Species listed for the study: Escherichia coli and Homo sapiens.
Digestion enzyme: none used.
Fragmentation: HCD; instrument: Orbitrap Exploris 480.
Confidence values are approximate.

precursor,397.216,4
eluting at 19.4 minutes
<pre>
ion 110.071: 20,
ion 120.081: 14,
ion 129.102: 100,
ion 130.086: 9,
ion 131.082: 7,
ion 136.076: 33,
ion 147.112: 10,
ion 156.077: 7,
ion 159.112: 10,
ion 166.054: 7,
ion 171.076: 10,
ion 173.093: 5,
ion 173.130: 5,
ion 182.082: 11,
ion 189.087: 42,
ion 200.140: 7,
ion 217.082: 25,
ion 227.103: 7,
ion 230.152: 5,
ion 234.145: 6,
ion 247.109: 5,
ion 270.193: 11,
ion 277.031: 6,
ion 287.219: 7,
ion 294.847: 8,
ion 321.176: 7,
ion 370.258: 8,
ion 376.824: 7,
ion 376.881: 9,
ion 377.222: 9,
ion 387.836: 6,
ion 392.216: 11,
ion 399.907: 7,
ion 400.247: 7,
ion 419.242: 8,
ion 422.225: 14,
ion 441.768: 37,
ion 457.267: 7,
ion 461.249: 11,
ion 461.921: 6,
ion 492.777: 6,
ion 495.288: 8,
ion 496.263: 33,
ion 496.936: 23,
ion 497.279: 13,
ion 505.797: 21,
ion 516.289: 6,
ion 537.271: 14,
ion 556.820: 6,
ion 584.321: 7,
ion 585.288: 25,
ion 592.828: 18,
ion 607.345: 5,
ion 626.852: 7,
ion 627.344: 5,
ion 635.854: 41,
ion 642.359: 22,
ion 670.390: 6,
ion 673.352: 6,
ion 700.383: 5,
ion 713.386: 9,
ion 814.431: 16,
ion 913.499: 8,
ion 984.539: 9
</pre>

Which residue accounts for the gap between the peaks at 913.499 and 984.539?
The peaks are 71.040 apart, matching alanine (A) with residue mass 71.037.

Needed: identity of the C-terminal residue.
The residue is lysine (K).

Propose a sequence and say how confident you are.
{"VSEGTKAVTKYTSSK": "firm"}

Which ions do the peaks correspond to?
147.112 y1 | 234.145 y2 | 321.176 y3 | 422.225 y4 | 585.288 y5 | 713.386 y6 | 814.431 y7 | 913.499 y8 | 984.539 y9 | 492.777 y9 2+ | 556.820 y10 2+ | 607.345 y11 2+ | 635.854 y12 2+ | 496.263 y14 3+ | 673.352 b7 | 129.102 y1-H2O | 130.086 y1-NH3 | 626.852 y12-H2O 2+ | 627.344 y12-NH3 2+ | 159.112 a2 | 136.076 Y immonium

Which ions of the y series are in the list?
y1, y2, y3, y4, y5, y6, y7, y8, y9, y10, y11, y12 and y14.

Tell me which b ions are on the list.
b7.